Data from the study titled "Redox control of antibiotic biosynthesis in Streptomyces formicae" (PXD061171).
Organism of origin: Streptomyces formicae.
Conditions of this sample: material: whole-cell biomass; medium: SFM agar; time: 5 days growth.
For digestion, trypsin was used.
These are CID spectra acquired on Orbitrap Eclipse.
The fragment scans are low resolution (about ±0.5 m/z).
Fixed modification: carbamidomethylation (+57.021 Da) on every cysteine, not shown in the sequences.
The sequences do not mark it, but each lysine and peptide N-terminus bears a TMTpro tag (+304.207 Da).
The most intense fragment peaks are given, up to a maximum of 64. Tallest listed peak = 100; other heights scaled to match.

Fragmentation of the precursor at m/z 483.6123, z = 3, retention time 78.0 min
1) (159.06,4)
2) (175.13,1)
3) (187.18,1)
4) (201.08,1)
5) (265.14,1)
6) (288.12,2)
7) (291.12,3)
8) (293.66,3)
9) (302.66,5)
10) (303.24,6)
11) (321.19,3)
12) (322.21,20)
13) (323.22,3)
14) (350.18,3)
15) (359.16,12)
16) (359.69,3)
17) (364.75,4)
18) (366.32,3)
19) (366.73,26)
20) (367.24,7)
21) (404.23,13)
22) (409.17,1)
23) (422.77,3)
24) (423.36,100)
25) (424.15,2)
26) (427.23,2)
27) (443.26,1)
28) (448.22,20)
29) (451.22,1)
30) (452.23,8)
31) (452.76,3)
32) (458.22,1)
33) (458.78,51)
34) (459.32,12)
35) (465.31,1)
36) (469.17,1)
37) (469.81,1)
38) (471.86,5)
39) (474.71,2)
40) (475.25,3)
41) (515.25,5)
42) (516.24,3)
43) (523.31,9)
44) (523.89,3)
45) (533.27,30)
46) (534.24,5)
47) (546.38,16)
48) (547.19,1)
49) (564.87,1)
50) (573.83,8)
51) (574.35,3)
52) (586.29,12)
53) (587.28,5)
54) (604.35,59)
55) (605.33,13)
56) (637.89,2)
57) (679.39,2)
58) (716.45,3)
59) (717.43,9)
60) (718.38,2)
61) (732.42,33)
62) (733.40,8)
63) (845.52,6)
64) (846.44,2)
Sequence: GIAWLAETQR
Estimated probability: 99%
Mods: only the fixed ones
Calculated mass: 1447.8108 Da
From protein: Squalene--hopene cyclase (KY5_7137, A0A291QL30)
Position in protein: 603-612
Organism: Streptomyces formicae
Measured neutral mass: 1447.815 Da
Stretches of unproven order: G1-I2, Q9-R10
Peak identities: imm(W) (159.06), y5^2+ (302.66), y2 (303.24), y6^2+ (359.16), b4^2+ (366.73), y3 (404.23), b5^2+ (423.36), y7^2+ (452.23), b6^2+ (458.78), b2 (475.25), y4-18 (515.25), b7^2+ (523.31), y4 (533.27), y4 isotope (534.24), b3 (546.38), b3 isotope (547.19), b8^2+ (573.83), y5-18 (586.29), y5 (604.35), y5 isotope (605.33), y6 (717.43), y6 isotope (718.38), b4 (732.42), b4 isotope (733.40), b5 (845.52), b5 isotope (846.44)